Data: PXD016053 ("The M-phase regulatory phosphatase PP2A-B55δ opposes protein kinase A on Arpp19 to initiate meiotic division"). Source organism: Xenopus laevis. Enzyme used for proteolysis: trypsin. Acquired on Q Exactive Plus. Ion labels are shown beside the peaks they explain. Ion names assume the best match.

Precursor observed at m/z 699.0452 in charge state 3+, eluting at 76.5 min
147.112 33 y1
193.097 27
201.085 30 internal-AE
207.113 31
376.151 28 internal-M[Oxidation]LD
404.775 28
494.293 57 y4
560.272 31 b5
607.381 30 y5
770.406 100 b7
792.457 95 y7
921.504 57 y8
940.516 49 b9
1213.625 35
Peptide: IAM[Oxidation]LDPILGYAEGQISFLK [0.90]
Elemental formula: C97H155N21O28S
Monoisotopic mass: 2094.1071 Da
Source protein: DCC-interacting protein 13-beta (appl2.L, Q642Q2)
Precursor neutral mass: 2094.114 Da
Order not shown by the fragments: I1-D5, P6-I7, L8-G9, Y10-A11, G13-Q14, S16-L18